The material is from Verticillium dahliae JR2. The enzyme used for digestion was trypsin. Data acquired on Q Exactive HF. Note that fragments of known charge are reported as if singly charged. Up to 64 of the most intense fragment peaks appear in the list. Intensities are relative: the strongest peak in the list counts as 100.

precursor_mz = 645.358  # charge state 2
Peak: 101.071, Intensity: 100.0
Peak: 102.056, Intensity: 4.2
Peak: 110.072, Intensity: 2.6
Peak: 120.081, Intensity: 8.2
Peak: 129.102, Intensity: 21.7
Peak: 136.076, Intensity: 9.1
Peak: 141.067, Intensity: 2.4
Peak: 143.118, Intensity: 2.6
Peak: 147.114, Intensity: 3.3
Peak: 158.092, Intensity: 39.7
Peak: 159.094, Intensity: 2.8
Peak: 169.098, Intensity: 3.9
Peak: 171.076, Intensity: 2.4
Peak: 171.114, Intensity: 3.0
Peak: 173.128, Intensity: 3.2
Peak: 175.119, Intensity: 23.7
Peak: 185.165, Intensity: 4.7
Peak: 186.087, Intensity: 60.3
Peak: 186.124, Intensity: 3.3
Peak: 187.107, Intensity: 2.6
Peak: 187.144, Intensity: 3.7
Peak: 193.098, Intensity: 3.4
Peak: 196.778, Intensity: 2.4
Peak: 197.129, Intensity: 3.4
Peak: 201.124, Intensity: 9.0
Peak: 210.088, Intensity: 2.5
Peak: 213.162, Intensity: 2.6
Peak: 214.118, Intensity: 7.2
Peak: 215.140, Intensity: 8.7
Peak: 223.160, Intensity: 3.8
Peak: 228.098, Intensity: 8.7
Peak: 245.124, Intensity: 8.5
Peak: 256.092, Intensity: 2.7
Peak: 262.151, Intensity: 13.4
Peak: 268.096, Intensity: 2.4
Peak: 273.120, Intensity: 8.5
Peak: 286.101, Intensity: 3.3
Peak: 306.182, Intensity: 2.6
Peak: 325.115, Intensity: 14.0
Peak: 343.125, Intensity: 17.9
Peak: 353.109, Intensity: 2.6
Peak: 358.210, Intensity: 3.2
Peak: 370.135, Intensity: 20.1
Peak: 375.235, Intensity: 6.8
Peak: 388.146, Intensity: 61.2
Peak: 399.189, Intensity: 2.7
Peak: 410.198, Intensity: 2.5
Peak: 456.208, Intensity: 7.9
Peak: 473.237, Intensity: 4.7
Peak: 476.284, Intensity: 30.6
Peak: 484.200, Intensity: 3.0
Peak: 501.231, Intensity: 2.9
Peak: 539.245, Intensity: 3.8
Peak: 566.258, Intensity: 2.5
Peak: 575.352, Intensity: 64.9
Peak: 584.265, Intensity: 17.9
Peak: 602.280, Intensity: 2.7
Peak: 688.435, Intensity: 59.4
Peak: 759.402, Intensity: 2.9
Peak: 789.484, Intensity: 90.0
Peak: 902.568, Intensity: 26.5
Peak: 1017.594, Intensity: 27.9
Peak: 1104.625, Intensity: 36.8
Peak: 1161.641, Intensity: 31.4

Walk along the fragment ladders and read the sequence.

A neutral mass of 1288.701 Da follows from the precursor at m/z 645.358 with charge 2+.

Here is the y series, read from the C-terminus and starting from water plus a proton (19.018):
y1 175.119: +156.101 = R
y2 262.151: +87.032 = S
y3 375.235: +113.084 = L/I
y4 476.284: +101.049 = T
y5 575.352: +99.068 = V
y6 688.435: +113.083 = L/I
y7 789.484: +101.049 = T
y8 902.568: +113.084 = L/I
y9 1017.594: +115.026 = D
y10 1104.625: +87.031 = S
y11 1161.641: +57.016 = G
What remains between the final y ion and the whole peptide (MH+)? 128.07 = A with the terminal +57.02

b series, reading in from the N-terminus, initial value a proton (1.007):
b2 186.087: +185.080 = a gap consistent with A + N, or G + Q
b3 273.120: +87.033 = S
b4 388.146: +115.026 = D
b5 501.231: +113.085 = L/I
b6 602.280: +101.049 = T

The peptide in the match is [+57.0215]-AGSDLTIVTLSR, at 1288.699 Da by calculation. Caveat: nothing in these steps tells L from I.

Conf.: 0.85
Peak labels: 101.07 (a1), 158.09 (a2), 159.09 (a2 iso1), 173.13 (VT-CO internal), 175.12 (y1), 185.17 (IV-CO internal), 186.09 (b2), 187.14 (LT-CO internal), 197.13 (LT-H2O internal), 201.12 (VT internal), 213.16 (IV internal), 215.14 (LT internal), 245.12 (a3), 262.15 (y2), 273.12 (b3), 358.21 (y3-NH3), 370.14 (b4-H2O), 375.24 (y3), 388.15 (b4), 473.24 (a5), 476.28 (y4), 501.23 (b5), 575.35 (y5), 584.27 (b6-H2O), 602.28 (b6), 688.44 (y6), 789.48 (y7), 902.57 (y8), 1017.59 (y9), 1104.63 (y10), 1161.64 (y11)